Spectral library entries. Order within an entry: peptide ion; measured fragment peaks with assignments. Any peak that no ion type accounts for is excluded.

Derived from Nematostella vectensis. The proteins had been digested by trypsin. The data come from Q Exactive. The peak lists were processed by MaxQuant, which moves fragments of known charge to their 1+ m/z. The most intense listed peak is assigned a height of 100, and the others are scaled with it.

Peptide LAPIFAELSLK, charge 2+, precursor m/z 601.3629
86.097 -> 100 [immonium L/I] | 183.149 -> 68 [int. PI-28] | 807.460 -> 67 [y7] | 1017.598 -> 50 [y9] | 157.134 -> 49 [a2] |
211.144 -> 28 [int. PI] | 120.081 -> 19 [immonium F] | 185.128 -> 14 [b2] | 129.102 -> 14 [y1-18] | 201.123 -> 13 [int. LS] |
920.544 -> 13 [y8] | 84.081 -> 13 [immonium K-17] | 660.393 -> 13 [y6] | 147.113 -> 7 [y1] | 347.228 -> 5 [y3] |
460.312 -> 5 [y4] | 358.212 -> 4 [int. PIF] | 260.197 -> 4 [y2] | 130.087 -> 3 [y1-17] | 589.357 -> 3 [y5] |
282.181 -> 3 [b3] | 84.045 -> 3 [immonium E-18]
Probability correct: 0.99

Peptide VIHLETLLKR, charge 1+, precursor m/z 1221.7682
1204.743 -> 100 [precursor-17] | 919.559 -> 59 [b8] | 1047.655 -> 48 [b9] | 630.429 -> 37 [y5] | 806.474 -> 33 [b7] |
788.466 -> 28 [b7-18] | 1203.766 -> 21 [precursor-18] | 693.392 -> 18 [b6] | 592.346 -> 12 [b5] | 350.217 -> 11 [b3] |
675.383 -> 10 [b6-18] | 175.119 -> 9 [y1] | 463.303 -> 6 [b4] | 529.380 -> 4 [y4] | 778.483 -> 4 [a7] |
303.213 -> 3 [y2] | 872.558 -> 2 [y7] | 901.540 -> 2 [b8-18] | 1009.611 -> 2 [y8] | 435.306 -> 1 [a4] |
612.425 -> 1 [y5-18] | 251.150 -> 1 [int. IH] | 759.473 -> 1 [y6] | 416.299 -> 1 [y3] | 742.449 -> 1 [y6-17] |
613.405 -> 1 [y5-17]
Probability correct: 0.99

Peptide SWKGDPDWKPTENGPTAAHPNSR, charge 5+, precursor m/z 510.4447
473.247 -> 100 [y4] | 950.480 -> 71 [y9] | 574.262 -> 61 [b5] | 853.427 -> 53 [y8] | 610.304 -> 44 [y5] |
752.380 -> 35 [y7] | 681.344 -> 34 [y6] | 786.341 -> 23 [b7] | 1007.502 -> 23 [y10] | 246.124 -> 19 [a2] |
716.337 -> 18 [y20^3] | 237.127 -> 16 [y4^2] | 274.118 -> 16 [b2] | 301.150 -> 16 [int. KGD] | 1448.686 -> 16 [y14] |
1427.659 -> 13 [b12] | 1957.923 -> 12 [y18-17] | 213.087 -> 10 [int. DP] | 1121.541 -> 9 [y11] | 972.416 -> 8 [b8] |
989.488 -> 8 [y10-18] | 1430.671 -> 8 [y14-18] | 376.194 -> 6 [y3] | 175.119 -> 6 [y1] | 1581.703 -> 6 [b14-17] |
315.182 -> 6 [int. WK] | 199.107 -> 6 [int. PT] | 181.096 -> 6 [int. PT-18] | 527.260 -> 6 [int. PDWK] | 1298.608 -> 5 [b11] |
1233.556 -> 5 [y12-17] | 1280.598 -> 5 [b11-18] | 399.163 -> 5 [int. PDW] | 1104.517 -> 5 [y11-17] | 1974.938 -> 5 [y18] |
715.842 -> 5 [y14-18^2] | 487.230 -> 4 [int. WKGD] | 1409.650 -> 4 [b12-18] | 556.252 -> 4 [b5-18] | 280.140 -> 4 [int. AAH] |
459.235 -> 4 [b4] | 418.213 -> 4 [y8-18^2]
Probability correct: 0.99

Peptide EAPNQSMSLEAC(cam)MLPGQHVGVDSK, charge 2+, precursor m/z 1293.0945
1023.521 -> 100 [y10] | 2385.095 -> 44 [y22] | 1498.711 -> 24 [y14] | 1827.872 -> 22 [y17] | 1627.754 -> 21 [y15] |
340.161 -> 19 [int. PNQ] | 505.261 -> 19 [y5] | 1427.674 -> 18 [y13] | 741.395 -> 15 [y7] | 1136.610 -> 14 [y11] |
1005.506 -> 10 [y10-18] | 604.330 -> 10 [y6] | 958.429 -> 9 [b9] | 1267.638 -> 9 [y12] | 212.103 -> 9 [int. PN] |
234.145 -> 8 [y2] | 427.194 -> 8 [int. PNQS] | 519.268 -> 7 [int. PGQHV] | 522.230 -> 7 [b5-18] | 1562.661 -> 7 [b14] |
609.260 -> 6 [b6-18] | 926.468 -> 6 [y9] | 2367.088 -> 6 [y22-18] | 1741.839 -> 6 [y16+i] | 349.172 -> 5 [y3] |
758.320 -> 5 [b7] | 1740.825 -> 4 [y16] | 827.326 -> 4 [b8-18] | 1958.923 -> 4 [y18] | 941.408 -> 4 [b9-17] |
558.232 -> 3 [int. PNQSM] | 2155.979 -> 3 [y20-18] | 645.264 -> 3 [int. PNQSMS] | 740.310 -> 3 [b7-18] | 1087.469 -> 3 [b10] |
1158.509 -> 3 [b11] | 411.202 -> 3 [int. APNQ] | 420.198 -> 2 [int. PGQH]
Probability correct: 0.99

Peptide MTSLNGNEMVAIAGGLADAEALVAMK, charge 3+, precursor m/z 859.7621
1018.522 -> 100 [y10] | 1148.507 -> 85 [b11] | 1245.651 -> 75 [y13] | 947.485 -> 60 [y9] | 1077.470 -> 52 [b10] |
1316.685 -> 43 [y14] | 978.400 -> 35 [b9] | 1188.626 -> 32 [y12] | 349.190 -> 31 [y3] | 1261.584 -> 24 [b12] |
832.455 -> 21 [y8] | 1332.620 -> 19 [b13] | 847.357 -> 17 [b8] | 448.259 -> 16 [y4] | 228.135 -> 12 [int. LN] |
761.424 -> 10 [y7] | 632.382 -> 10 [y6] | 1131.606 -> 9 [y11] | 185.129 -> 9 [int. AI] | 278.154 -> 7 [y2] |
258.108 -> 7 [int. ADA] | 233.096 -> 6 [b2] | 357.177 -> 6 [int. GLAD] | 561.336 -> 5 [y5] | 260.140 -> 5 [y2-18] |
284.197 -> 5 [int. VAI]
Probability correct: 0.99